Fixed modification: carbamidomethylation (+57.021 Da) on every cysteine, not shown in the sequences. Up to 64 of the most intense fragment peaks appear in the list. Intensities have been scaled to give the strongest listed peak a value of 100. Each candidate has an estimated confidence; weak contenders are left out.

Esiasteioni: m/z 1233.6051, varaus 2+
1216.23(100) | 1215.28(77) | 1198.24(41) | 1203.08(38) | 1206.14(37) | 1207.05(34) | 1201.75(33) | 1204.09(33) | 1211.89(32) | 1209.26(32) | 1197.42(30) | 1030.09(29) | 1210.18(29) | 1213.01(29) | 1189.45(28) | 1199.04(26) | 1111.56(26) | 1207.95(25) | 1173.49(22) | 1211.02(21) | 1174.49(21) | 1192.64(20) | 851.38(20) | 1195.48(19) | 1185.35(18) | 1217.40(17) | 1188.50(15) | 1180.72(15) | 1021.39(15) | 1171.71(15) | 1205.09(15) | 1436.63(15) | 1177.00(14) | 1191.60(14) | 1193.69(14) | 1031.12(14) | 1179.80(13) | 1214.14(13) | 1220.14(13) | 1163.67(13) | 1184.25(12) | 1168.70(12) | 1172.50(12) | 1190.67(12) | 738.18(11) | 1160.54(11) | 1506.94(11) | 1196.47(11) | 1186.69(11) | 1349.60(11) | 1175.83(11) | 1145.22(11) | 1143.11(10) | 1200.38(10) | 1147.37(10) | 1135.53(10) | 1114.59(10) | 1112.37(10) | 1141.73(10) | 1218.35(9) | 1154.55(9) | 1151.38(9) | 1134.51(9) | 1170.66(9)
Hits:
1. EDYPDPEALSSQLGILFDDLTK - high, 90%
PTMs: none
Error: +4.3 ppm
Intensity explained: 10%
Bond coverage: 6 of 21
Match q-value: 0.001
Precursor neutral mass: 2465.196 Da
Stretches of unproven order: E1-L9, S11-Q12, G14-I15, F17-K22
Annotation:
1030.09 → b9
851.38 → y7
1021.39 → y9
1436.63 → y13
1031.12 → b9 13C
738.18 → y6
1349.60 → y12
1134.51 → y10

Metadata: Digestion enzyme: trypsin. Dissociation method: CID. Expect fragment mass errors of up to 0.5 m/z.